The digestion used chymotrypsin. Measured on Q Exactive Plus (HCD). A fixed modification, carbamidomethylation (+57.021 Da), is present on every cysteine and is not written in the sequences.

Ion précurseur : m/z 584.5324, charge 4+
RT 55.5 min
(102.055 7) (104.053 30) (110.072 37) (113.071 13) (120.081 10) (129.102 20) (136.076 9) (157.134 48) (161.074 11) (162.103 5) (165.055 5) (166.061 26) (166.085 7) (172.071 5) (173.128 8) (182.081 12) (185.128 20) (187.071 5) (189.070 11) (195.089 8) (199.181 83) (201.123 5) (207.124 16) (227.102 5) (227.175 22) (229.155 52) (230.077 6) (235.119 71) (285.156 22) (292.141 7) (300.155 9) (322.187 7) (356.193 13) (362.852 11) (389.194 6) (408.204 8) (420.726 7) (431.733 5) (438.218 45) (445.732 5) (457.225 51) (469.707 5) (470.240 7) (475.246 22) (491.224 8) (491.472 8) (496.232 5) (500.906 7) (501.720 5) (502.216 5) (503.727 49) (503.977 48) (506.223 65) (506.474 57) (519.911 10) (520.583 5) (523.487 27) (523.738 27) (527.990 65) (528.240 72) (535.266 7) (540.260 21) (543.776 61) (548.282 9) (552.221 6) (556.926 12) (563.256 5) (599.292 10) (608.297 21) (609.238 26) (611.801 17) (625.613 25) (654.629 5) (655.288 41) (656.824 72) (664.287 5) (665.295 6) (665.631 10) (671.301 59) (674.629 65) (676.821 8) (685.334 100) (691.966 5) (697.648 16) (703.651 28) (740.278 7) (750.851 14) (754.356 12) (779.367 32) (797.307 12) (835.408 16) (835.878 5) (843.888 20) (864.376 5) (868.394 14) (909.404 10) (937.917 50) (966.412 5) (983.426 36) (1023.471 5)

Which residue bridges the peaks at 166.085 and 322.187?
Subtraction gives 156.102, which matches the residue mass of arginine (R) (156.101).

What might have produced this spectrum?
LLPHGMEGMGPEHSSARPERF, confident

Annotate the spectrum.
102.055	imm(E)
104.053	imm(M)
110.072	imm(H)
120.081	imm(F)
161.074	int. GM-CO
166.085	y1
187.071	int. EG
189.070	int. GM
195.089	int. HG
199.181	a2
207.124	int. PH-CO
227.102	int. PE
227.175	b2
235.119	int. PH
292.141	int. PHG
322.187	y2
362.852	y9+++
431.733	y7++
438.218	y11+++
457.225	y12+++
475.246	y8++
500.906	y13+++
503.727	y18++++
503.977	y18++++ iso1
519.911	y14+++
527.990	y19++++
528.240	y19++++ iso1
535.266	y9-NH3++
543.776	y9++
548.282	y4
552.221	int. PHGME
599.292	y10-H2O++
608.297	y10++
625.613	y17+++
656.824	y11++
671.301	y18+++
676.821	y12-NH3++
685.334	y12++
703.651	y19+++
750.851	y13++
779.367	y14++
835.408	b8
843.888	y15++
909.404	y16++
937.917	y17++
1023.471	b10